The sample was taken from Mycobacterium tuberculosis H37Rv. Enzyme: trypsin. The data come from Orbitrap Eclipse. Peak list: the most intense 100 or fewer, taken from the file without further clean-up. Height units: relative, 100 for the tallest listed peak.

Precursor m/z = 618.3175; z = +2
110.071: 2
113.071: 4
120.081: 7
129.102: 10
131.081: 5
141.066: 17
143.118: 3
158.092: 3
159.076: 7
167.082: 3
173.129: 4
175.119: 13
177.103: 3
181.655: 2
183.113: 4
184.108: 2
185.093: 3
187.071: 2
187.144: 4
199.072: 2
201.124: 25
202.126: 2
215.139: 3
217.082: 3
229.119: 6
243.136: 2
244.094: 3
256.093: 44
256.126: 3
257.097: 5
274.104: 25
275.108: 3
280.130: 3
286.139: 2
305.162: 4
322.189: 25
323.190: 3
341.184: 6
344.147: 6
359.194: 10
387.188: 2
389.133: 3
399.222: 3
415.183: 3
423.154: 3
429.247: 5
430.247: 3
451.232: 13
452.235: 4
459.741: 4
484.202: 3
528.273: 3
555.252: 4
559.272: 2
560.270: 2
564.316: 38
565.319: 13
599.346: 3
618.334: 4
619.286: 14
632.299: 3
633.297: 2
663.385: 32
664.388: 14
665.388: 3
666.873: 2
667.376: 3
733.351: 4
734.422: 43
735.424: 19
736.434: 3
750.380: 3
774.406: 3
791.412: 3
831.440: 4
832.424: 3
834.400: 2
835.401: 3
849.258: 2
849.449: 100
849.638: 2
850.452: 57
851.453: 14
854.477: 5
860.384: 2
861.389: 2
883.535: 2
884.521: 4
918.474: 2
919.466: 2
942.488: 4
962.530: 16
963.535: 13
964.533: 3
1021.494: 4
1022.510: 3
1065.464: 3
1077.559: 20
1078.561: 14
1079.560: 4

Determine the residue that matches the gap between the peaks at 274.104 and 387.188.
With a residue mass of 113.084, leucine or isoleucine (L/I) matches the gap of 113.084.

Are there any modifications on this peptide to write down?
No.

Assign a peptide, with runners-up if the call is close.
{"GTDIDAVLEFR": "99%"}

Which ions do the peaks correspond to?
y7 at 849.45 | y7 iso1 at 850.45 | b3-H2O at 256.09 | y6 at 734.42 | y4 at 564.32 | y5 at 663.39 | b3 at 274.10 | y2 at 322.19 | internal DI-CO at 201.12 | y9 at 1077.56 | y6 iso1 at 735.42 | b2-H2O at 141.07 | y8 at 962.53 | y7 iso2 at 851.45 | y9 iso1 at 1078.56 | y5 iso1 at 664.39 | y1 at 175.12 | y3 at 451.23 | y4 iso1 at 565.32 | y8 iso1 at 963.54 | a4 at 359.19 | imm. F at 120.08 | b2 at 159.08 | internal DID at 344.15 | internal DI at 229.12 | a2 at 131.08 | b3-H2O iso1 at 257.10 | y2-NH3 at 305.16 | y3 iso1 at 452.24 | y9 iso2 at 1079.56 | y7-H2O at 831.44 | y8 iso2 at 964.53 | y2 iso1 at 323.19 | b3 iso1 at 275.11 | y7-NH3 at 832.42 | y1-NH3 at 158.09 | y5 iso2 at 665.39 | internal TD at 217.08 | y6 iso2 at 736.43 | b5-H2O at 484.20 | internal DIDA at 415.18 | internal LE-CO at 215.14 | internal IDAV at 399.22 | internal DAV at 286.14 | internal DI-CO iso1 at 202.13 | b4 at 387.19 | internal TD-H2O at 199.07 | internal DA at 187.07 | internal LE at 243.14

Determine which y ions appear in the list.
y1, y2, y3, y4, y5, y6, y7, y8 and y9.

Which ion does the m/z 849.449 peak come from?
The ion observed at m/z 849.449 is y7. It represents the last 7 residues (DAVLEFR), charge 1+.

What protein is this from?
Adenylate kinase (adk, P9WKF5), residues 104 to 114.

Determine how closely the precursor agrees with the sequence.
Using the theoretical m/z of 618.3170, one obtains an error of +0.9 ppm.